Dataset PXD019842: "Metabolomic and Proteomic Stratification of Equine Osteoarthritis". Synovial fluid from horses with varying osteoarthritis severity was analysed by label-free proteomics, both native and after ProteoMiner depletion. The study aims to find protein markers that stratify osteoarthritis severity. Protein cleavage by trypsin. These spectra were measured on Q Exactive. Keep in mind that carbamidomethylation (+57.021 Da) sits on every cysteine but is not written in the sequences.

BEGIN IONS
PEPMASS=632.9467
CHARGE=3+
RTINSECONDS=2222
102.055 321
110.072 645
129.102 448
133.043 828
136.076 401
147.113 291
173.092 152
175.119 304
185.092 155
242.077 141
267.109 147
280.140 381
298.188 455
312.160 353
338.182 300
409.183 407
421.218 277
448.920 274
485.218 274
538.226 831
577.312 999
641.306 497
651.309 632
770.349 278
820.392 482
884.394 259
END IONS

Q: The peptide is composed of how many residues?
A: The peptide is 16 residues long.

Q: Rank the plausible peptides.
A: AAHEEICTTNEGVM[+15.9949]YR
Reliability: confident

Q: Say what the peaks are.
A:
mz,ion
577.312,y5-CH4SO+
538.226,b5+
133.043,Imm-C(cam)
110.072,Imm-H
651.309,b6+
641.306,y5+
820.392,y7-CH4SO+
409.183,b4+
136.076,Imm-Y
280.140,b3+
102.055,Imm-E
175.119,y1+
338.182,y2+
770.349,y6+
421.218,y3-CH4SO+
485.218,y3+
884.394,y7+
267.109,internal-HE

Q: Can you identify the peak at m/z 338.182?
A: m/z 338.182 represents y2+, namely the last 2 residues (YR), charge 1+.

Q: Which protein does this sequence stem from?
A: Fibronectin (FN1, Q28377), residues 464 to 479.

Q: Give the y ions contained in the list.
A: y1, y2, y3, y5, y6 and y7.